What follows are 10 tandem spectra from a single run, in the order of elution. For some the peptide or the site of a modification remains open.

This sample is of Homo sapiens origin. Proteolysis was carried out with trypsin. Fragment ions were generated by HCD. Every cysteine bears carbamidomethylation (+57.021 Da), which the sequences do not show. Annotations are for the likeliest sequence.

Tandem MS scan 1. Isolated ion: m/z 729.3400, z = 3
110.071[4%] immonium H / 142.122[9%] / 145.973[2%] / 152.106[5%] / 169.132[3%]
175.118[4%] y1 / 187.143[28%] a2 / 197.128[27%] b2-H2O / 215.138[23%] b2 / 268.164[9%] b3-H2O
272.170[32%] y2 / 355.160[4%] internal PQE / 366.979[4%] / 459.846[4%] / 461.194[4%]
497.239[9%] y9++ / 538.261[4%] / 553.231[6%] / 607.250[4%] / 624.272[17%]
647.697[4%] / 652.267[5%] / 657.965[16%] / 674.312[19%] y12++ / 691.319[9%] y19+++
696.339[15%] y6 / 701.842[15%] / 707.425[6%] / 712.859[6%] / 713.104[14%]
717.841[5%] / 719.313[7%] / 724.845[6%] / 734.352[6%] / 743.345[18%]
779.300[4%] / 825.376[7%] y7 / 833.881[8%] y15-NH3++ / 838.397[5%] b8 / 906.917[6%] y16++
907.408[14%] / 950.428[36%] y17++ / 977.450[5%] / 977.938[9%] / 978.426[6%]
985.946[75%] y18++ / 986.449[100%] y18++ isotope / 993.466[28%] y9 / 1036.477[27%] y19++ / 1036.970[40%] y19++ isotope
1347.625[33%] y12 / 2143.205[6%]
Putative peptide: LTASEQAHPQEPAESAHEPR via the M+1 peak
Chance of being right: 90%
PTMs: none | Explained intensity: 72% | Backbone bonds with an ion: 10 of 19

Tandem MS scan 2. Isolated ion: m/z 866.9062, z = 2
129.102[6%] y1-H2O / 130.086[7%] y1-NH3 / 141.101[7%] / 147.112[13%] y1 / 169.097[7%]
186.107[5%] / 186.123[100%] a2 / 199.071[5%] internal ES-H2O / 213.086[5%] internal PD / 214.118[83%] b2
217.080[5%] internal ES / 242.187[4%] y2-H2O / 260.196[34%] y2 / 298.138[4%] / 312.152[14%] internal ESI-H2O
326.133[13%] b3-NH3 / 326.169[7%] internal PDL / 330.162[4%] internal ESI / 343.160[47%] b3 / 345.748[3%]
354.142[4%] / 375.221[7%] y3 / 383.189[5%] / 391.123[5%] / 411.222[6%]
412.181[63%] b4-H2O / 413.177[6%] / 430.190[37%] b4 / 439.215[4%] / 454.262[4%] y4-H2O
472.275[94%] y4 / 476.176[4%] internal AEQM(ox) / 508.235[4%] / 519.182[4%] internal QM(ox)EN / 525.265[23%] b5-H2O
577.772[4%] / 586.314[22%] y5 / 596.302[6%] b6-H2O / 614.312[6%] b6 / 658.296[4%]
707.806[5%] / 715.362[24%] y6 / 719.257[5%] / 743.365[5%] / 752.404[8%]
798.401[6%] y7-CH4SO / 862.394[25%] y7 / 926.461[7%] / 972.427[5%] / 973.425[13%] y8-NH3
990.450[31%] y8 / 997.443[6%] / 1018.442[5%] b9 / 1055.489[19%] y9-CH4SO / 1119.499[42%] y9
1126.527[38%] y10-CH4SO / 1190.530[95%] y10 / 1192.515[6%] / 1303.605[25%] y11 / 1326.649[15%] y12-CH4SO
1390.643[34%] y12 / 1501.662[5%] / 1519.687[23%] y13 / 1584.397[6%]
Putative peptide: NVESIAEQM(ox)ENPDLK
Chance of being right: 99%
PTMs: oxidation on M9 | Explained intensity: 89% | Backbone bonds with an ion: 13 of 14

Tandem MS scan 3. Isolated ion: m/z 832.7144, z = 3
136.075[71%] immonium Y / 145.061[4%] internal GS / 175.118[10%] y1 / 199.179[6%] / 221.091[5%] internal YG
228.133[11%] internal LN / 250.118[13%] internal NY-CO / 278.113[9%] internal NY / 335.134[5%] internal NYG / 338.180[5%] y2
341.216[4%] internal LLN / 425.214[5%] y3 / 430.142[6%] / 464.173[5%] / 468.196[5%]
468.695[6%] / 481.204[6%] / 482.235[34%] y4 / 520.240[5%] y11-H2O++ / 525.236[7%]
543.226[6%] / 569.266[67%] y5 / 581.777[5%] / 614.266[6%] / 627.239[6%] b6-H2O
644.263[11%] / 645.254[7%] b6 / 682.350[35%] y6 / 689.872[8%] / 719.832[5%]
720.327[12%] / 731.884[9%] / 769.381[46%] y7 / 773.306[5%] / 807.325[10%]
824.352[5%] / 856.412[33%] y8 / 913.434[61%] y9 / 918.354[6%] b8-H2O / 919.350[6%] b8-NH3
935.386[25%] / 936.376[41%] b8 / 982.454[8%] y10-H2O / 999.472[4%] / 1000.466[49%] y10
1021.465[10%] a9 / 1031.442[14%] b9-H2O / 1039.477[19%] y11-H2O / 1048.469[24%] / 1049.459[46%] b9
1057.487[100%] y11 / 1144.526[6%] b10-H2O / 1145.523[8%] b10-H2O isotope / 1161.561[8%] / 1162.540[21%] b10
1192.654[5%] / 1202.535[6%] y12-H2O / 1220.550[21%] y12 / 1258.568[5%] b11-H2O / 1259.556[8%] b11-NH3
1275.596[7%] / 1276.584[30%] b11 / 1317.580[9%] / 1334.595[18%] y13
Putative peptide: YPN(deam)GPDYQLLNYGSGSSLSGSYR
Chance of being right: 45%
Close rivals: YPNGPDYQ(deam)LLNYGSGSSLSGSYR, 45%; YPNGPDYQLLNYGSGSSLSGSYR via the M+1 peak, 5%

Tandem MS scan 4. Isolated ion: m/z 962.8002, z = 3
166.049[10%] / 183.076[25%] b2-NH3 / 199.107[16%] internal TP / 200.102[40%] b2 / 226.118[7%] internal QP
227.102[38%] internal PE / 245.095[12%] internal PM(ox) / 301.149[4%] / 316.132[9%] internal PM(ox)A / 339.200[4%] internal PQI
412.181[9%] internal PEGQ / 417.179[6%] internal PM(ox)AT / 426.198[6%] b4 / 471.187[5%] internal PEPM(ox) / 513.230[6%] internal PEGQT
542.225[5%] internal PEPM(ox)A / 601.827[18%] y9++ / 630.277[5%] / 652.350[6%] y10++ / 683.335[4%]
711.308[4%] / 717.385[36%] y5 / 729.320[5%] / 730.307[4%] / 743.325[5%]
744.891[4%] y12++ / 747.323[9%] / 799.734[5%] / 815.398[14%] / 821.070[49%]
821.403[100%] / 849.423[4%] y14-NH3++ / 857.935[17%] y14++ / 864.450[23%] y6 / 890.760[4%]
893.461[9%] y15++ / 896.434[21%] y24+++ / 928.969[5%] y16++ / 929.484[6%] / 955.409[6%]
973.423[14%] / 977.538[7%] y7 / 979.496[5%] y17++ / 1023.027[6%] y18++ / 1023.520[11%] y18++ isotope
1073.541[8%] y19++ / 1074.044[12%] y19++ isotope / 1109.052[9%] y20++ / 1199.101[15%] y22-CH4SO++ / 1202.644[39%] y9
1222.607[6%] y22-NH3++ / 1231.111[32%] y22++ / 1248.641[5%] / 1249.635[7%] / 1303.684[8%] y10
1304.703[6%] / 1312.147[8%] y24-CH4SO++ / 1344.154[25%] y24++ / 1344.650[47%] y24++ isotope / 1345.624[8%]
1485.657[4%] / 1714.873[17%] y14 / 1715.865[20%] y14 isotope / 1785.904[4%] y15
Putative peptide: AQPEPM(ox)ATSTAAPEGQTPQIFPWMRK
Chance of being right: 99%
PTMs: oxidation on M6 | Explained intensity: 69% | Backbone bonds with an ion: 15 of 25

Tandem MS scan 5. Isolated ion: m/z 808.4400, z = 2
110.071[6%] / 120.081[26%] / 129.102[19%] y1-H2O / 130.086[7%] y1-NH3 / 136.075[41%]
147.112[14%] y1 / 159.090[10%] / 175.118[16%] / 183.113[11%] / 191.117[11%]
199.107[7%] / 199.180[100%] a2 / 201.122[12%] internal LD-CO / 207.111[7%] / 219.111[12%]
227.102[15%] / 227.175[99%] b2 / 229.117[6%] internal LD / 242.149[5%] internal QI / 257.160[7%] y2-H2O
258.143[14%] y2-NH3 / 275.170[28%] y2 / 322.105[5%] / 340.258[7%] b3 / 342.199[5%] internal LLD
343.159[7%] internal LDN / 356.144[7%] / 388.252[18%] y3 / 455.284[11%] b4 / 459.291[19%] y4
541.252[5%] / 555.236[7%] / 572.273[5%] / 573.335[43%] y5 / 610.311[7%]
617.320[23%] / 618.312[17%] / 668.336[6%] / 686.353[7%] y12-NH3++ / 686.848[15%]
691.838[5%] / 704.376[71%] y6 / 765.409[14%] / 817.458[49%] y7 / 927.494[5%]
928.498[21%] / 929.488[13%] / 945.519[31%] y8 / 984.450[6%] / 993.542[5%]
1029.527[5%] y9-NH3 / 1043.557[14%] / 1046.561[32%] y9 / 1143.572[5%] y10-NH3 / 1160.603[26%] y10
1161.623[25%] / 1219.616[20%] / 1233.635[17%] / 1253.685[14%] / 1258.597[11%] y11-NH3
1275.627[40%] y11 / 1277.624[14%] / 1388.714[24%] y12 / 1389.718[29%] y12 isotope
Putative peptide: LLLDNTQIMNALQK via the M+1 peak
Chance of being right: 90%
PTMs: none | Explained intensity: 64% | Backbone bonds with an ion: 12 of 13

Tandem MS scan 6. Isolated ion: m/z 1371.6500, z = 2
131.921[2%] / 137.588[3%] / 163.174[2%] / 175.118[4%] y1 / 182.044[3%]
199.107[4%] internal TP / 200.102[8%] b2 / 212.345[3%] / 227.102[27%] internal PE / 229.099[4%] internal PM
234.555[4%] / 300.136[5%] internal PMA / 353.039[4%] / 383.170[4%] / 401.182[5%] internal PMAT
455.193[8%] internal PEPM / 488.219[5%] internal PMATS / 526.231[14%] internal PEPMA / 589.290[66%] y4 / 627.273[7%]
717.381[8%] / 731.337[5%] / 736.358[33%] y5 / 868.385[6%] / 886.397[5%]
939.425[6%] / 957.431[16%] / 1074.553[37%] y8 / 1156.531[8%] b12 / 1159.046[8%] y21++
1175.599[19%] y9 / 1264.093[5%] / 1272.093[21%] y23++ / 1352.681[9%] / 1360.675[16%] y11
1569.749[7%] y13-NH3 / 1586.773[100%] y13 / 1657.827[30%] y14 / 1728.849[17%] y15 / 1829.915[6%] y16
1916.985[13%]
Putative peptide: AQPEPMATSTAAPEGQTPQIFPWMR
Chance of being right: 99%
PTMs: none | Explained intensity: 81% | Backbone bonds with an ion: 12 of 24

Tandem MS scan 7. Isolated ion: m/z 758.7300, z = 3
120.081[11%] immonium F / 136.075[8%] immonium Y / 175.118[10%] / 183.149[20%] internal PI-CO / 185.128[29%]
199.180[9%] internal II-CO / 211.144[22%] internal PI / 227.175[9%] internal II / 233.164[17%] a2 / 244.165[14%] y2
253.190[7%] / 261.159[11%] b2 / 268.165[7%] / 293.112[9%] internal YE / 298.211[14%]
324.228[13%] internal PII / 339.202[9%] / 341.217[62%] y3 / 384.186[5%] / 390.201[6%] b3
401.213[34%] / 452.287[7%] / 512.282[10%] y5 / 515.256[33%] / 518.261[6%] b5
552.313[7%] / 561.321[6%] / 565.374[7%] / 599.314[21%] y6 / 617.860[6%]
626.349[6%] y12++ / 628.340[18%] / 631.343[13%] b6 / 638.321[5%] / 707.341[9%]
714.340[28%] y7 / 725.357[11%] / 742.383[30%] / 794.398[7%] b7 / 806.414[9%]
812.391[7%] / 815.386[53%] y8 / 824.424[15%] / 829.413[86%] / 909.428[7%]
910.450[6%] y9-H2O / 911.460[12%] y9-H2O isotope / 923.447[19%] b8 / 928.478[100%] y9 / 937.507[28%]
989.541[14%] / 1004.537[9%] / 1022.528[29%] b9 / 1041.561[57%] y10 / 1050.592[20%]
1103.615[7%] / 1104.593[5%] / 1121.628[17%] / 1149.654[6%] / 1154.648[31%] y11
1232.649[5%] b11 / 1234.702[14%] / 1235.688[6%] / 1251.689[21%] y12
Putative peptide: FLEAGIYEVPIIITDSGNPPK via the M+1 peak
Chance of being right: 90%
PTMs: none | Explained intensity: 56% | Backbone bonds with an ion: 16 of 20

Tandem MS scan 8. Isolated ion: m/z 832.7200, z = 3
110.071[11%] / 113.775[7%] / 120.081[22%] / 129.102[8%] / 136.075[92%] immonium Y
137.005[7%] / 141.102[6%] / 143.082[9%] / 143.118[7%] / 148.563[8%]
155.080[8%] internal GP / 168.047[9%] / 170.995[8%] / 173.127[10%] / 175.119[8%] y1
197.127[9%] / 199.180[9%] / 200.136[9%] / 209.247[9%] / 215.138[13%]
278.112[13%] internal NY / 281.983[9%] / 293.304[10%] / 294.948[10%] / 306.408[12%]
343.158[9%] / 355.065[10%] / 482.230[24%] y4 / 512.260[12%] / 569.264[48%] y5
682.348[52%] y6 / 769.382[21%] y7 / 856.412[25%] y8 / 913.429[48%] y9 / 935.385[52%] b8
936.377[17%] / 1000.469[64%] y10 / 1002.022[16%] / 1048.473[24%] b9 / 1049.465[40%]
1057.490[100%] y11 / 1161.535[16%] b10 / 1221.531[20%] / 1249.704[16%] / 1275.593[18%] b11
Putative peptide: YPNGPDYQLLNYGSGSSLSGSYR via the M+1 peak
Chance of being right: 90%
PTMs: none | Explained intensity: 64% | Backbone bonds with an ion: 13 of 22

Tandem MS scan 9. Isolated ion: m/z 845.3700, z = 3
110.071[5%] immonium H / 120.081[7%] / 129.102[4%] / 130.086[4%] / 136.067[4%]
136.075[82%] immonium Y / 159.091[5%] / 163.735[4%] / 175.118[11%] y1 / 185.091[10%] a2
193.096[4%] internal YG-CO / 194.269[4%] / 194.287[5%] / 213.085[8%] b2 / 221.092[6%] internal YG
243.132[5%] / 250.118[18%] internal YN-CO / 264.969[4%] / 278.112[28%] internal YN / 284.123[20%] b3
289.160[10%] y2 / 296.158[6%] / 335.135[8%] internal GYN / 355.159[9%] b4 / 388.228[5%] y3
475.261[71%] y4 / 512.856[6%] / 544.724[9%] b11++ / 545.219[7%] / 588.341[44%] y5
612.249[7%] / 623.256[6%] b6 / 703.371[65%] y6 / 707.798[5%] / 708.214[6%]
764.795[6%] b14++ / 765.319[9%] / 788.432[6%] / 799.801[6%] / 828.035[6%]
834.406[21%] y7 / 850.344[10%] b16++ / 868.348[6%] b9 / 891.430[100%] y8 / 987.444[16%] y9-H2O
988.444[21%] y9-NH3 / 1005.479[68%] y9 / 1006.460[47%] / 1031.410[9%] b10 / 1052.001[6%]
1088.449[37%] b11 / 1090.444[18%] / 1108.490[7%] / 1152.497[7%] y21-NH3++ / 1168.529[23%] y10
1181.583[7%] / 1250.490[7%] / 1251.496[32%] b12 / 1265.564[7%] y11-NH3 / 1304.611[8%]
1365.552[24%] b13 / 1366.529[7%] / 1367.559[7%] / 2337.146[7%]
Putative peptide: DPAAMHTGSYGYNYNGMDLSVNR via the M+1 peak
Chance of being right: 80%
Close rivals: DPAAMHTGSYGYN(deam)YNGMDLSVNR, 5%; something unlisted, 15%

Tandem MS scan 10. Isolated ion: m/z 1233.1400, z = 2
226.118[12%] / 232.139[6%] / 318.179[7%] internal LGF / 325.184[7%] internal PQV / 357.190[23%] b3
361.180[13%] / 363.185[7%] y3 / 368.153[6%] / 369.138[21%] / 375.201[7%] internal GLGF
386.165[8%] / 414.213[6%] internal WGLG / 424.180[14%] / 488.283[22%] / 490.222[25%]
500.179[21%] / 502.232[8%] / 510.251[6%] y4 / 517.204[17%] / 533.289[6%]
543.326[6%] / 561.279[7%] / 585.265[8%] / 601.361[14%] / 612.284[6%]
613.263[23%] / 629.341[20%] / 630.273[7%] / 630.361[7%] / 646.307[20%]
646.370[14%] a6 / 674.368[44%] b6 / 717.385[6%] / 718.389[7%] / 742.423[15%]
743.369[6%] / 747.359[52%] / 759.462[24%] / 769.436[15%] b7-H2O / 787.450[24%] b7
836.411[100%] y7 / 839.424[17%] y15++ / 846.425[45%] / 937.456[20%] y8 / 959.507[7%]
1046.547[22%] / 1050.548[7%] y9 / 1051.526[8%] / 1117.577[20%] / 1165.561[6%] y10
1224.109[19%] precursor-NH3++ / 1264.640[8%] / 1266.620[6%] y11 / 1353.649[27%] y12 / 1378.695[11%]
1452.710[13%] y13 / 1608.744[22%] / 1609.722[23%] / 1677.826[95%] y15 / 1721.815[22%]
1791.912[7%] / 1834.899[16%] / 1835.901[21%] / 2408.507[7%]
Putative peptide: IWGLGFLPQVSTDLTPQTFSEK via the M+1 peak
Chance of being right: 90%
PTMs: none | Explained intensity: 42% | Backbone bonds with an ion: 12 of 21